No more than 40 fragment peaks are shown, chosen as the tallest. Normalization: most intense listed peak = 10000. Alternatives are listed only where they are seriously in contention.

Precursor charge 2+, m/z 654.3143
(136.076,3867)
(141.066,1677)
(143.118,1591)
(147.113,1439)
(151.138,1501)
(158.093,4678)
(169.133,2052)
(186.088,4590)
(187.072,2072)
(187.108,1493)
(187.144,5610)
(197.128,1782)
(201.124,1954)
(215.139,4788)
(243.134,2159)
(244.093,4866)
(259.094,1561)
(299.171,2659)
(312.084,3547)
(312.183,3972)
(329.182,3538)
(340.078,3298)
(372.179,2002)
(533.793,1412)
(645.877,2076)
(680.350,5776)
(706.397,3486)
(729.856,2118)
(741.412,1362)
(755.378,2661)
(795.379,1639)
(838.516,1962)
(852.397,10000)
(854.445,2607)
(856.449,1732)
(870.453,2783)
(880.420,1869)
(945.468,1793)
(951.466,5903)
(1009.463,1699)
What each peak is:
| m/z | ion |
|---|---|
| 136.076 | Y immonium |
| 151.138 | y1 |
| 158.093 | a2 |
| 186.088 | b2 |
| 299.171 | b3 |
| 880.420 | y7 |
| 945.468 | y8-CH4SO |
| 1009.463 | y8 |
Best hit: NALESYAFNM[Oxidation]K[Label:2H(4)] (about even)

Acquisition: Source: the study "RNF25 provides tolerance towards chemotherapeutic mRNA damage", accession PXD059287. Taxon: Homo sapiens. Conditions of this sample: strain: HAP1; material: cells; dose: 5 µM; time: 4 hours; extract: diGly (ubiquitin remnant) peptide enrichment. Digestion protease: trypsin. The mass spectrometer used was Q Exactive Plus, with HCD as the fragmentation method.